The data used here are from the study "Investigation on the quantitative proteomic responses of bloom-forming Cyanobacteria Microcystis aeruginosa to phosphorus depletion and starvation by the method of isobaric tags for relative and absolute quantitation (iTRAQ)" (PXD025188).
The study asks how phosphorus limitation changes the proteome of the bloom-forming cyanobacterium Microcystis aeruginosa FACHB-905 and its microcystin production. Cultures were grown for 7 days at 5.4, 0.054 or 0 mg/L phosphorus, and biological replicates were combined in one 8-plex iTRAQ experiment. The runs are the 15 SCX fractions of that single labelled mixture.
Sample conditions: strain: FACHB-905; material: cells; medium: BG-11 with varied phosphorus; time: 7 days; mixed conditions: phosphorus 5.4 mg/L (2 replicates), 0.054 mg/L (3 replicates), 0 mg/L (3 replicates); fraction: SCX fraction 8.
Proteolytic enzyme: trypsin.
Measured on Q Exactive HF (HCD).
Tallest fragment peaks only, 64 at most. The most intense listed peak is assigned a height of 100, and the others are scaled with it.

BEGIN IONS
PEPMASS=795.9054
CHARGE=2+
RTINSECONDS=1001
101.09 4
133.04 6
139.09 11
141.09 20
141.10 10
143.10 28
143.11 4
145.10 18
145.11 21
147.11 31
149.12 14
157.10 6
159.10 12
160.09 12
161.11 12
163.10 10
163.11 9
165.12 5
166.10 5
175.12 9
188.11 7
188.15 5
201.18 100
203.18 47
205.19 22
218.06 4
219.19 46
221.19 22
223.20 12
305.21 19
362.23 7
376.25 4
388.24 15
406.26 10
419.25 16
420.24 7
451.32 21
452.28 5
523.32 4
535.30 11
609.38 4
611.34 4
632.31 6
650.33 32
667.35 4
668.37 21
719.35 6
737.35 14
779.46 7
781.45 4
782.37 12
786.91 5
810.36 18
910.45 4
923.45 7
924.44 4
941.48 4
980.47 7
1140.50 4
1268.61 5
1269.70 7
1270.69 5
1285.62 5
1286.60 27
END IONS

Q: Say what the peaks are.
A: 451.32 -> y1 +K(+304.21), 611.34 -> y2 +C(+57.02), 668.37 -> y3 +G, 781.45 -> y4 +I, 941.48 -> y5 +C(+57.02), 406.26 -> b1 +(+304.21)-T, 535.30 -> b2 +E, 650.33 -> b3 +D, 810.36 -> b4 +C(+57.02), 923.45 -> b5 +I, 980.47 -> b6 +G, 1140.50 -> b7 +C(+57.02), 632.31 -> b3-H2O, 133.04 -> immonium C(cam), 305.21 -> cleaved tag

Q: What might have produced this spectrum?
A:
  (+304.21)-TEDC(+57.02)IGC(+57.02)K(+304.21) (confidence 99%)

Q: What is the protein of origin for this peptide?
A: Photosystem I iron-sulfur center (psaC, B0JJ37), residues 45 to 52.